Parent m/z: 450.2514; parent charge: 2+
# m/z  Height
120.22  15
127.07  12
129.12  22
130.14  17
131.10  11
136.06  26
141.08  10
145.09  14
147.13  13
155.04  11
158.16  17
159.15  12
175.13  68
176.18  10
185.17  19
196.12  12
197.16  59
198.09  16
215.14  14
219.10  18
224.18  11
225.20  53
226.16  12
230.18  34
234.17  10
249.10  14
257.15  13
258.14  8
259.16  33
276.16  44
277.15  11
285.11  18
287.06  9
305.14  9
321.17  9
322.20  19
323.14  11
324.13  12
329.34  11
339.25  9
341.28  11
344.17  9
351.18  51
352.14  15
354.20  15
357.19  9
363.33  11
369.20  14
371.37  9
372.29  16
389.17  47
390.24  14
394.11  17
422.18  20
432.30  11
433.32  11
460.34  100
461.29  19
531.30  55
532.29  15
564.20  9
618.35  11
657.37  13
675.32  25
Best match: [Ammonia-loss]-QLGSAALTR (confidence 99%)
Molecular formula: C38H66N12O13
Intensity explained: 47%
From protein: ADP-ribosylation factor GTPase-activating protein 2 (Arfgap2, Q99K28)
Residues the ladder does not order: Q1-L2
Ion assignments: y1 at 175.13, a2 at 197.16, b2 at 225.20, y2 at 276.16, b4-H2O at 351.18, b4 at 369.20, y3 at 389.17, y3 M+1 at 390.24, b5-H2O at 422.18, y4 at 460.34, y4 M+1 at 461.29, y5 at 531.30, y5 M+1 at 532.29, y6 at 618.35, y7 at 675.32

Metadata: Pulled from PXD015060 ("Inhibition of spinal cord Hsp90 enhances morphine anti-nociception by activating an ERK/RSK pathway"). Species of origin: Mus musculus. Sample details: material: spinal cord lysate; extract: SDS-PAGE gel slice, in-gel trypsin digest. The spectra were recorded on Orbitrap Fusion Lumos. Fragments were measured at unit resolution, so match them within 0.5 m/z.